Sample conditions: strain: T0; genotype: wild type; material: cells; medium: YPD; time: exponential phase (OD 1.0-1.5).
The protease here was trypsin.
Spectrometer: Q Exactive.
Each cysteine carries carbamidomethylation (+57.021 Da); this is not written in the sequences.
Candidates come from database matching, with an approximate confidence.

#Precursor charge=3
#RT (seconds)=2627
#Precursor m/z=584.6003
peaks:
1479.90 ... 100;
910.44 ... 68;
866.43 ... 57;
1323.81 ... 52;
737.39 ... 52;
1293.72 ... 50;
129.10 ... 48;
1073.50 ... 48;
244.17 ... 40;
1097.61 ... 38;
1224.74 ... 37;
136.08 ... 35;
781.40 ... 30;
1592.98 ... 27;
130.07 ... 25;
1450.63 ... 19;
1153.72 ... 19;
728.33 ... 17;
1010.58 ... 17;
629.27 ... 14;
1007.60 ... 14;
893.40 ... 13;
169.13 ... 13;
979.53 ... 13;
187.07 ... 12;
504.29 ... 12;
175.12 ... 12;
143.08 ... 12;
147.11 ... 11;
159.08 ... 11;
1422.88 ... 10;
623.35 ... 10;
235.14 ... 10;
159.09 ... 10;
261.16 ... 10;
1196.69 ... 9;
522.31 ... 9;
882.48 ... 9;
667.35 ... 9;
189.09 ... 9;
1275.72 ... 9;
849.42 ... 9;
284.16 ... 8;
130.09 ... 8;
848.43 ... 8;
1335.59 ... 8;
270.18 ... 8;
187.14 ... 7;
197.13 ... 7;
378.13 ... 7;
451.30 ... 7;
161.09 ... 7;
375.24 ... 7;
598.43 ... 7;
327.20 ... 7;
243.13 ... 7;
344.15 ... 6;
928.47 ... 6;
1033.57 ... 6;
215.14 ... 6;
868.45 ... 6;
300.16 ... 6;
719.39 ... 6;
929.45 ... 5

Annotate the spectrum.
m/z 175.12: y(1) +R
m/z 504.29: y(4) +NSK
m/z 667.35: y(5) +Y
m/z 781.40: y(6) +N
m/z 910.44: y(7) +E
m/z 1073.50: y(8) +Y
m/z 1335.59: y(10) +DF
m/z 1450.63: y(11) +D
m/z 189.09: b(2) +ST
m/z 284.16: b(3)-H2O
m/z 161.09: a(2)
m/z 344.15: int. IDD
m/z 378.13: int. DDF
m/z 136.08: imm. Y

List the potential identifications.
  STIDDFYENYNSKR (prob. 99%)
Likely also present: DALENTFVTR (2+), giving b(2) 187.07, b(3) 300.16, y(3) 375.24, y(4) 522.31, y(5) 623.35, y(6) 737.39, y(7) 866.43, y(8) 979.53